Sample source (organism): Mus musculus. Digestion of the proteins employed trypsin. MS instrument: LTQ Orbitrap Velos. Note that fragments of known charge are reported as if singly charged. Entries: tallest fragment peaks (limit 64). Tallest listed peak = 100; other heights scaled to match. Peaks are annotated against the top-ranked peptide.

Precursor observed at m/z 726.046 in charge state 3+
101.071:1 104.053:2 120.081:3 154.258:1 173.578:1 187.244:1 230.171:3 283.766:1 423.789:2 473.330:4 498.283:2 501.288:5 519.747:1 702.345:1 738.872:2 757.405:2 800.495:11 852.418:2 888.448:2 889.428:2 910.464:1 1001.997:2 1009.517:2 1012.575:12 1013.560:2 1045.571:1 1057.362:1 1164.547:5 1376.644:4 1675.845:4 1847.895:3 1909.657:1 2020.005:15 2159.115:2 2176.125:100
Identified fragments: 473.33 -> y2 +PK(+229.16), 800.50 -> y6, 1012.58 -> y8 +PD, 738.87 -> y12++, 1675.85 -> y14 +AQ, 1847.90 -> y16 +GD, 501.29 -> b3 +(+229.16)-VGD, 757.41 -> b6 +AQG, 888.45 -> b7 +M, 1164.55 -> b9 +FE, 1376.64 -> b11 +PD, 498.28 -> y8-NH3++, 2176.13 -> prec, 101.07 -> immonium Q, 104.05 -> immonium M, 120.08 -> immonium F, 230.17 -> cleaved tag
First choice: (+229.16)-VGDAQGMFEPDGGGRPK(+229.16)
Est. probability: 99%
Modifications: a TMT 6/10/11-plex tag on the N-terminus and a TMT 6/10/11-plex tag on K17 | Formula: C88[13C]8H152N24[15N]2O29S | Share of listed intensity explained: 81% | Bond coverage: 8 of 16 | Precursor neutral mass: 2175.116 Da | Order not fixed by the main ion series: G2-D3, A4-Q5, F8-E9, P10-D11, G12-R15, P16-K17